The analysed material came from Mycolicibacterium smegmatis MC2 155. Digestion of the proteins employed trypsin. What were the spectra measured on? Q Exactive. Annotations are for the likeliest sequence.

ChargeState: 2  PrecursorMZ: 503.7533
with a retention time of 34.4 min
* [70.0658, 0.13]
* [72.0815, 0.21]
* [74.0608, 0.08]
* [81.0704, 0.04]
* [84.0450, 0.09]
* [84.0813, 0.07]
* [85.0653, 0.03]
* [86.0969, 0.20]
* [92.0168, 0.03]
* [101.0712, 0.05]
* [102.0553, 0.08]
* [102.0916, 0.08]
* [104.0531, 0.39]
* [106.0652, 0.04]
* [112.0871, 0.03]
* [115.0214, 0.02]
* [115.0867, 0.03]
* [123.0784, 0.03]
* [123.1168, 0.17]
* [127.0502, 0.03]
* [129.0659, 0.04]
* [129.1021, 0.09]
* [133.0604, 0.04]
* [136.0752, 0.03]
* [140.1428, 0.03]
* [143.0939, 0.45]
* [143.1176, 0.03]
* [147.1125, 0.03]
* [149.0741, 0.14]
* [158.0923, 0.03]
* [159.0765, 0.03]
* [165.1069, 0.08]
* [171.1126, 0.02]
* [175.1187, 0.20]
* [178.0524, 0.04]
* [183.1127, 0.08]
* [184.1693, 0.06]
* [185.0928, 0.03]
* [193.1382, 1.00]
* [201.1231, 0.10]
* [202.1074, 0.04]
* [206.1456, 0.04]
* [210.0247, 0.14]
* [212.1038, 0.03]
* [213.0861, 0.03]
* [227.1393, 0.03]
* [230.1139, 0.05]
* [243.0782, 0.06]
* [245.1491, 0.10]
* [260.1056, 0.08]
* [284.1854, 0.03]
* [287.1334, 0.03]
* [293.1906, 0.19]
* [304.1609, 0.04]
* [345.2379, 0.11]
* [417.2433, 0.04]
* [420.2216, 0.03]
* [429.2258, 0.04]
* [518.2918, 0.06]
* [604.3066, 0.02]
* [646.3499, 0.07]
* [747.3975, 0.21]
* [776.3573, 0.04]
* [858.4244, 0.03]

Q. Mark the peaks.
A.
| m/z | ion |
|---|---|
| 175.1187 | y1 +R |
| 304.1609 | y2 +E |
| 417.2433 | y3 +I |
| 518.2918 | y4 +T |
| 646.3499 | y5 +Q |
| 747.3975 | y6 +T |
| 260.1056 | b2 +MQ |
| 158.0923 | y1-NH3 |
| 287.1334 | y2-NH3 |
| 858.4244 | y7-NH3 |
| 429.2258 | y7-H2O²⁺ |
| 243.0782 | b2-NH3 |
| 74.0608 | Imm-T |
| 84.0450 | Imm-E-H2O |
| 86.0969 | Imm-L/I |
| 101.0712 | Imm-Q |
| 102.0553 | Imm-E |
| 104.0531 | Imm-M |
| 112.0871 | Imm-R-NH3 |

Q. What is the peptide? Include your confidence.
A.
1. MQTQTIER (99%)

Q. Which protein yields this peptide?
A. DUF3039 domain-containing protein (MSMEI_2686, I7G9C9), residues 3 to 10; the same sequence is also encoded elsewhere (other genes: 1).

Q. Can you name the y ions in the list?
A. y1, y2, y3, y4, y5 and y6.

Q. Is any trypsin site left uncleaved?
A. No.

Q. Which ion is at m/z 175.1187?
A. It is y1 at m/z 175.1187: the last residue (R), charge 1+.